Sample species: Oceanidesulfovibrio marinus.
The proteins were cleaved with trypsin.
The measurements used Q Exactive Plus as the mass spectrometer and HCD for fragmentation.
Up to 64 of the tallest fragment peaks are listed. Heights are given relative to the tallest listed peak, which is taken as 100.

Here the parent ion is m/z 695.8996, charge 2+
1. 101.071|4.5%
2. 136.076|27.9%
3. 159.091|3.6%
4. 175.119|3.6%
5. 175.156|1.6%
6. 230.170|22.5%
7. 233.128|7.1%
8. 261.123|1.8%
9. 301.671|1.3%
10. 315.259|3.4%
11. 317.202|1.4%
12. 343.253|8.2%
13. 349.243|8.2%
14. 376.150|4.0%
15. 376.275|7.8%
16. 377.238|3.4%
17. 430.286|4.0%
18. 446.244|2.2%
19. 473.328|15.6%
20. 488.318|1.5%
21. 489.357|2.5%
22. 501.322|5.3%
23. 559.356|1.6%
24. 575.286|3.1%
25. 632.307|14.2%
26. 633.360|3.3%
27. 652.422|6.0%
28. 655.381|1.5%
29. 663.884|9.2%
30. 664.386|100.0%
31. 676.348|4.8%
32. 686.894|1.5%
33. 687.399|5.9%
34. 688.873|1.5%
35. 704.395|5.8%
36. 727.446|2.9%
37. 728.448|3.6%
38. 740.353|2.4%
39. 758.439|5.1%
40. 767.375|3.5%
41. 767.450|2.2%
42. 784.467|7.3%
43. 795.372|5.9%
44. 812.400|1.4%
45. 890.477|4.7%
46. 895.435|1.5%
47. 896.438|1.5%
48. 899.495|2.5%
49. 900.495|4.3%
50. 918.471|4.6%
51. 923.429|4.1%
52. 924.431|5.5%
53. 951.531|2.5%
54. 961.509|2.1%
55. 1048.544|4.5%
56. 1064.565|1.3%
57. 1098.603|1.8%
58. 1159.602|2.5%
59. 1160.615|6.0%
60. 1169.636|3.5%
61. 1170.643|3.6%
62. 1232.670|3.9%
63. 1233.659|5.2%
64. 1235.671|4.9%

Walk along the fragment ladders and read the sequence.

The precursor is at m/z 695.8996, its charge is 2+, and its neutral mass is 1389.785 Da.

y series (read from the C-terminus; start 19.018, water plus a proton):
y1 376.275: +357.257 = K(+229.16)
y2 473.328: +97.053 = P
y3 633.360: +160.032 = C(+57.02)
y4 704.395: +71.035 = A
y5 890.477: +186.082 = W
y6 961.509: +71.032 = A
y7 1048.544: +87.035 = S
From the last y ion to the intact peptide (MH+): 342.25 = L/I with the terminal +229.16

Here is the b series, read from the N-terminus and starting from a proton (1.007):
b1 343.253: +342.246 = L/I with the terminal +229.16
b2 430.286: +87.033 = S
b3 501.322: +71.036 = A
b4 687.399: +186.077 = W
b5 758.439: +71.040 = A
b6 918.471: +160.032 = C(+57.02)
Between the last b ion and the whole peptide (MH+ - H2O): 454.31 = a gap consistent with K(+229.16) + P

The matched peptide is [TMT6plex]-LSAWAC[Carbamidomethyl]PK[TMT6plex], calculated mass 1389.784 Da. The mass differences alone cannot distinguish L from I.

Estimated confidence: 0.99
Peaks accounted for:
ion	m/z
whole tag	230.170
y2	473.328
b1	343.253
y1	376.275
b4	687.399
y4	704.395
b3	501.322
b5	758.439
y5	890.477
b6	918.471
y7	1048.544
b2	430.286
immonium W	159.091
a1	315.259
y3	633.360
y6	961.509
prec-H2O(2+)	686.894
Probable second peptide in the scan: [TMT6plex]-SEEGYQPYDGPAALSLR (3+, m/z 694.68): y1 175.119, b2 446.244, y4 488.318, y5 559.356, b3 575.286, b4 632.307, y7 727.446, y8 784.467, b5 795.372, y9 899.495, b6 923.429, y11 1159.602